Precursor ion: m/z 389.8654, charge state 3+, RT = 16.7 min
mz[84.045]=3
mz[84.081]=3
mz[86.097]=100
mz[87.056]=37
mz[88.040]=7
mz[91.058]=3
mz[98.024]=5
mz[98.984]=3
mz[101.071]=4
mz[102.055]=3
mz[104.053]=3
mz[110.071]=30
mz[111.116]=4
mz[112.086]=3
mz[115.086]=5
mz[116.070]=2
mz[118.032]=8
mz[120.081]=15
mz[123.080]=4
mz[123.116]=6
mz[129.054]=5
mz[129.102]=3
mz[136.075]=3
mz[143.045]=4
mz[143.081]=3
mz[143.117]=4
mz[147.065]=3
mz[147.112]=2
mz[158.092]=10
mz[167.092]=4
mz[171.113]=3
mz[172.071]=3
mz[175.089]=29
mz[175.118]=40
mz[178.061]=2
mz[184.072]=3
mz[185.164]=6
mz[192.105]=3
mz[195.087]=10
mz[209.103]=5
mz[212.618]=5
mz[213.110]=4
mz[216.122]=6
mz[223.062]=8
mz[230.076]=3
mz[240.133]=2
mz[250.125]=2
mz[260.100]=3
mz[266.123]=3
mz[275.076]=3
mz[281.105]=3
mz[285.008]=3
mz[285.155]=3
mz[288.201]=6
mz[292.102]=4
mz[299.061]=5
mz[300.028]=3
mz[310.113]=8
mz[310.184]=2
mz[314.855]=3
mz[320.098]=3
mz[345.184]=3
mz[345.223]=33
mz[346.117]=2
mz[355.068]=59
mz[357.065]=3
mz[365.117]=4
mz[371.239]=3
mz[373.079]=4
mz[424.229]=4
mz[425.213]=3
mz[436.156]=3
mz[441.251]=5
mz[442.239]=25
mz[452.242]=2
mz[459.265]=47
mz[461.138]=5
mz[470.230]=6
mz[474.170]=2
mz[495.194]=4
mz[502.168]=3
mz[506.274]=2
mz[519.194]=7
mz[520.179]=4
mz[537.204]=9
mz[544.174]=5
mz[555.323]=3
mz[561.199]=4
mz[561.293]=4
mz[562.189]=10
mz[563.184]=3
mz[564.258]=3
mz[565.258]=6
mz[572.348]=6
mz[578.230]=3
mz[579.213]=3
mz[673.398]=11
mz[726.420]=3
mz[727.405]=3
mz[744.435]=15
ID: NDGHATINGLR, 0.99
Modified residues: none | Molecular formula: C47H78N18O17 | Calculated monoisotopic mass: 1166.5792 Da | Precursor error: -4.2 ppm | Bonds covered: 9 of 10 | Protein match: Outer membrane protein beta-barrel domain-containing protein (NITMOv2_0306, A0A0K2G798) | Protein's organism: Nitrospira moscoviensis | Residues whose order the peaks leave open: N1-D2
Fragment ions:
m/z 86.097: L/I immonium
m/z 87.056: a1
m/z 88.040: D immonium
m/z 110.071: H immonium
m/z 112.086: R-NH3 immonium
m/z 143.117: internal GL-CO
m/z 158.092: y1-NH3
m/z 167.092: internal GH-CO
m/z 171.113: internal GL
m/z 172.071: internal NG
m/z 175.118: y1
m/z 195.087: internal GH
m/z 209.103: internal HA
m/z 230.076: b2
m/z 266.123: internal GHA
m/z 285.155: internal ING
m/z 288.201: y2
m/z 310.113: internal DGH
m/z 345.223: y3
m/z 441.251: y8 2+
m/z 442.239: y4-NH3
m/z 459.265: y4
m/z 495.194: b5
m/z 555.323: y5-NH3
m/z 572.348: y5
m/z 578.230: b6-H2O
m/z 579.213: b6-NH3
m/z 673.398: y6
m/z 726.420: y7-H2O
m/z 727.405: y7-NH3
m/z 744.435: y7

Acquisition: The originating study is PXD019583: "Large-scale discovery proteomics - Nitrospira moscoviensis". The sample derives from Nitrospira moscoviensis. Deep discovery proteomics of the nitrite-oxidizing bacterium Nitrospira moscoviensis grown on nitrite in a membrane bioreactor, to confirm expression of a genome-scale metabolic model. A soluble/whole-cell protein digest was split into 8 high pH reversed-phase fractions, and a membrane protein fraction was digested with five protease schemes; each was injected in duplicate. The proteins were cleaved with trypsin. Instrument: Q Exactive.